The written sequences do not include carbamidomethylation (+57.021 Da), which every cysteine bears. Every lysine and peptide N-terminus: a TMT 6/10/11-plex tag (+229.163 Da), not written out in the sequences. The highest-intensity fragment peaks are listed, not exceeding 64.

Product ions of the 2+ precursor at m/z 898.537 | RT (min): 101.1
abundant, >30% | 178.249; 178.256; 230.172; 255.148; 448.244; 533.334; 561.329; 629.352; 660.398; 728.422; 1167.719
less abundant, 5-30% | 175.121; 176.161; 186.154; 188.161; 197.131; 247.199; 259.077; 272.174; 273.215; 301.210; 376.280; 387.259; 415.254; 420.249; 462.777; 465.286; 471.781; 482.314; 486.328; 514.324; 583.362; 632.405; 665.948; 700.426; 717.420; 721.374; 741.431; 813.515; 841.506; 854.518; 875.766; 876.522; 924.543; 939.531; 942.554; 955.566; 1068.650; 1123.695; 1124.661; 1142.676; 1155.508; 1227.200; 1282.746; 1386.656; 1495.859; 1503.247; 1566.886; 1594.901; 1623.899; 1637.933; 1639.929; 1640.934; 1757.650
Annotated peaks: 175.121 is y1, 230.172 is intact tag, 255.148 is y2-NH3, 272.174 is y2, 273.215 is a1, 301.210 is b1, 387.259 is a2, 415.254 is b2, 465.286 is y4-NH3, 482.314 is y4, 486.328 is a3, 514.324 is b3, 583.362 is y5, 629.352 is b4, 700.426 is a5, 728.422 is b5, 741.431 is y7, 813.515 is a6, 841.506 is b6, 854.518 is y8, 924.543 is b7-H2O, 942.554 is b7, 955.566 is y9, 1068.650 is y10, 1124.661 is b9-H2O, 1142.676 is b9, 1167.719 is y11, 1282.746 is y12, 1495.859 is y14
Putative peptide: ANVDVLTLSATPIPR, 0.99
Elemental formula: C77[13C]4H139N20[15N]O24; Monoisotopic mass: 1795.0406 Da; Explained intensity: 48%; Bond coverage: 13 of 14; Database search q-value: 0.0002; Taxon: Desulfitobacterium hafniense; Order not shown by the fragments: P12-I13

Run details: Origin (species): Desulfitobacterium hafniense DCB-2. The sample: strain: DCB-2; material: cells; extract: OFF-Gel peptide fraction; fraction: 07. Cleaved with trypsin. Acquired on Orbitrap Fusion Lumos with HCD.